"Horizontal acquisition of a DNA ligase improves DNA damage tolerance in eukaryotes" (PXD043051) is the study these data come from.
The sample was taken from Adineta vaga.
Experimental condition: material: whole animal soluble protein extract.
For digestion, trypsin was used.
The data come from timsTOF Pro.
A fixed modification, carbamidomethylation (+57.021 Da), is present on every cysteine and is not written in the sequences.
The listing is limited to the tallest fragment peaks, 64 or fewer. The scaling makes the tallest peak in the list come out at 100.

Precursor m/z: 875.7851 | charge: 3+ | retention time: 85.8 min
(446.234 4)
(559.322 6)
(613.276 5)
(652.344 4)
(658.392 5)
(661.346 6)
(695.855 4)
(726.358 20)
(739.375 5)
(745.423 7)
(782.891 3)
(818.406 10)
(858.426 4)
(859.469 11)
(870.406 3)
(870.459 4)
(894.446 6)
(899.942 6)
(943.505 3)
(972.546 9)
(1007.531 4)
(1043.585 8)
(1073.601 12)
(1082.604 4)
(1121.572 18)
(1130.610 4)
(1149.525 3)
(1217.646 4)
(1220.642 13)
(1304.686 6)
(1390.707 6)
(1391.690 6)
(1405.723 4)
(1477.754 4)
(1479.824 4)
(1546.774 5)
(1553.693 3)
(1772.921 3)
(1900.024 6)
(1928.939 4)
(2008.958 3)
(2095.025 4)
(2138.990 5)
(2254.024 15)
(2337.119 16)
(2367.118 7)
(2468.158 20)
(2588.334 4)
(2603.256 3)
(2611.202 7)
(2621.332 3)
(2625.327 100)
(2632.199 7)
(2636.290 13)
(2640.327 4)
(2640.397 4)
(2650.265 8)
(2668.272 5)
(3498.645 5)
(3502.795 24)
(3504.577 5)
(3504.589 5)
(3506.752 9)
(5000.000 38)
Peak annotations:
- 726.36: b6
- 1121.57: b10
- 1220.64: b11
- 859.47: y8
- 818.41: b16-H2O++
- 972.55: y9
- 1043.59: y10
- 745.42: y7
- 559.32: y5
- 1390.71: b13-H2O
- 1304.69: y13
- 894.45: b8
- 1900.02: y19
- 1391.69: b13-NH3
- 661.35: b12++
- 613.28: b5
- 739.38: b14-H2O++
- 658.39: y6
- 446.23: y4
- 1405.72: y14
- 1007.53: b9
- 1217.65: y12
- 1130.61: y11
- 1477.75: b14-H2O
- 652.34: b12-H2O++
- 695.86: b13-H2O++
- 782.89: b15-H2O++
Call: EHQFAIPAINVTSSSAINSVLEAAR
Posterior probability: 90%
PTMs: none | Formula: C114H185N33O38 | Calculated monoisotopic mass: 2624.3558 Da | Precursor mass error: -8.5 ppm | Explained intensity: 33% | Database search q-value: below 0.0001